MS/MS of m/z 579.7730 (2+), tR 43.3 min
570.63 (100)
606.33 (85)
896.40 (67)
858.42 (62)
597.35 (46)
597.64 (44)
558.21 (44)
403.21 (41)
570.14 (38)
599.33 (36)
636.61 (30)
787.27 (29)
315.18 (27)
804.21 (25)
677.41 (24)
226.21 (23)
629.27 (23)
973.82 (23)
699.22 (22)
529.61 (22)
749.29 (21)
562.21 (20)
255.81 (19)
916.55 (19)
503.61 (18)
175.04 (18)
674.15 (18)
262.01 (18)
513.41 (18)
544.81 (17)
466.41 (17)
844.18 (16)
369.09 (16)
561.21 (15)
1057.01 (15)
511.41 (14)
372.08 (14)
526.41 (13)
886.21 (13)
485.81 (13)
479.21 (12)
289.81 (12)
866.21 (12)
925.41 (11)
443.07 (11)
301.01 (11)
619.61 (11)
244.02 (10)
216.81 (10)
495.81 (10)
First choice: NWAASGEAGAPK (almost certain, 99%)
Chemical formula: C50H75N15O17; Calculated monoisotopic mass: 1157.5465 Da; Precursor error: -13.0 ppm; Bond coverage: 4 of 11; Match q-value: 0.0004; From protein: Adenylate kinase (adk, S7TWF4); Location: 184-195; Organism: Desulfococcus multivorans
Ions assigned: 244.02 -> y2 | 301.01 -> b2 | 315.18 -> y3 | 372.08 -> b3 or y4 | 443.07 -> b4 or y5 | 570.63 -> prec-H2O^2 | 629.27 -> y7 | 699.22 -> b7-NH3 | 787.27 -> b8 or y9 | 844.18 -> b9 | 858.42 -> y10

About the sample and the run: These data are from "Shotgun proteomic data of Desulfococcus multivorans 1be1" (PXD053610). The sample under study is from Desulfococcus multivorans DSM 2059. Cell pellets lysed in urea/thiourea buffer, reduced (DTT), alkylated (iodoacetamide), trypsin in-solution digest; nanoLC trap-column with 25 cm C18, 240-min gradient; captive spray ESI, amaZon speed ETD ion trap, positive mode, top-20 MS/MS. Sample conditions: strain: 1be1 (DSM 2059); material: cells; extract: whole-cell lysate, tryptic digest (soluble proteins, shotgun). Digestion was done with trypsin. The mass spectrometer was Bruker Daltonics amaZon series. Fragment m/z values are accurate only to about 0.5.